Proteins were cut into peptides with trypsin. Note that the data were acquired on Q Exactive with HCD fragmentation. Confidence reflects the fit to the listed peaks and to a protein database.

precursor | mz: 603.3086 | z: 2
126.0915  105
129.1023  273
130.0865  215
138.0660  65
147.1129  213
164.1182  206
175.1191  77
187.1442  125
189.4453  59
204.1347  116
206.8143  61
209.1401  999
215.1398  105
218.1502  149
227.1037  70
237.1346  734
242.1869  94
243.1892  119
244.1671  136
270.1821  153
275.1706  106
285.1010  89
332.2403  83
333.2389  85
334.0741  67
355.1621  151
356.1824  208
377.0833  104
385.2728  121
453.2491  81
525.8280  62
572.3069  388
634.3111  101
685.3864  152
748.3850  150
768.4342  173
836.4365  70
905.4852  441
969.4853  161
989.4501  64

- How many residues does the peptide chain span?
  Number of residues: 10.

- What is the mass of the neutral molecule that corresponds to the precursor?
  Using (m/z − 1.00728) × 2, the mass is 1204.603 Da.

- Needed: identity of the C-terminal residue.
  The residue is lysine (K).

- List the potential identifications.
  HVHM[Oxidation]LPEQAK 99%

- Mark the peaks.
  {"147.11": "y1", "218.15": "y2", "572.31": "y5", "685.39": "y6", "969.49": "y8", "237.13": "b2", "634.31": "b5", "129.10": "y1-H2O", "130.09": "y1-NH3", "905.49": "y8-CH4SO", "356.18": "b3-H2O", "209.14": "a2", "227.10": "internal PE", "285.10": "internal HM[Oxidation]", "355.16": "internal PEQ"}

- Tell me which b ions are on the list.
  b2 and b5.

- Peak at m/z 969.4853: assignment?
  The peak at m/z 969.4853 belongs to y8, i.e. the last 8 residues (HMLPEQAK), charge 1+.

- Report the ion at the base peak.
  That's a2 at m/z 209.1401, in other words the first 2 residues (HV), charge 1+, minus CO.

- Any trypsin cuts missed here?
  The peptide contains none.